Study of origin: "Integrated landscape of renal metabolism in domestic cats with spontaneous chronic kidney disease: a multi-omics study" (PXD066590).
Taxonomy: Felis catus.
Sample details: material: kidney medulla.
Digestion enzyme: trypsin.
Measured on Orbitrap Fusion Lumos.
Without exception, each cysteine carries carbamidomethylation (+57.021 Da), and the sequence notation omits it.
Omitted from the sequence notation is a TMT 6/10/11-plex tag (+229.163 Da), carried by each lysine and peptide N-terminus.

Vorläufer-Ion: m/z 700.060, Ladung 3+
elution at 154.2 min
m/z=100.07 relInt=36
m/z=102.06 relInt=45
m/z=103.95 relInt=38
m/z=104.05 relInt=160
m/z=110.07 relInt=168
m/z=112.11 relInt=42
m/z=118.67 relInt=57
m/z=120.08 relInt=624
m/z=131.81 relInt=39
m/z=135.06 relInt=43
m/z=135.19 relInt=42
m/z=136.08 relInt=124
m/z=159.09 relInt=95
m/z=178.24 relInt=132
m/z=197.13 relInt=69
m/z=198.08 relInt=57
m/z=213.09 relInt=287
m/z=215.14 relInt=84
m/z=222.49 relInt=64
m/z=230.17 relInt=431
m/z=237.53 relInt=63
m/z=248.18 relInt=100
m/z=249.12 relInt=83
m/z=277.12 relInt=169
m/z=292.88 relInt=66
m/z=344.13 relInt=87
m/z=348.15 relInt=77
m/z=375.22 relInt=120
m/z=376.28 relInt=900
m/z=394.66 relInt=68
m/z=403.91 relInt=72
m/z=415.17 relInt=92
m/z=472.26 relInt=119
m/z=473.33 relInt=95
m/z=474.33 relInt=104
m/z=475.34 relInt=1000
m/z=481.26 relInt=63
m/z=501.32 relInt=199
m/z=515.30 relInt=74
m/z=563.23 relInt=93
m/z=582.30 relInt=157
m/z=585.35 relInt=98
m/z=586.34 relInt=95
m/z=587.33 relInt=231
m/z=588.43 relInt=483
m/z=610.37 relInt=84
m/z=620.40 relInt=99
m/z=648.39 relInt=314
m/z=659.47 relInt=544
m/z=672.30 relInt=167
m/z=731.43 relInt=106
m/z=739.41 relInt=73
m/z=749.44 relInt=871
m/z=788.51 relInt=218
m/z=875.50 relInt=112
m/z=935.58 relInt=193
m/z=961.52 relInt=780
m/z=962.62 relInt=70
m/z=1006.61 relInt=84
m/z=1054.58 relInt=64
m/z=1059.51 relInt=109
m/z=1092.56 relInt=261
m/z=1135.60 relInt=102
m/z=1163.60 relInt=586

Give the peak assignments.
y1: 376.28
y2: 475.34
y3: 588.43
y4: 659.47
y5: 788.51
y6: 935.58
y7: 1006.61
b3: 501.32
b4: 648.39
b5: 749.44
b7: 961.52
b8: 1092.56
b9: 1163.60
b5-H2O: 731.43
a3: 473.33
a4: 620.40
a9: 1135.60
internal-PD: 213.09
internal-FT: 249.12
internal-FE: 277.12
internal-PDM: 344.13
internal-AFE: 348.15
internal-PDMA: 415.17
Imm-E: 102.06
Imm-M: 104.05
Imm-F: 120.08
tag ion: 230.17

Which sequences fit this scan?
TGLFTPDMAFEAIVK
Estimated probability: 0.99

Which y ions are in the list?
y1, y2, y3, y4, y5, y6 and y7.

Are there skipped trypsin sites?
Count: 0.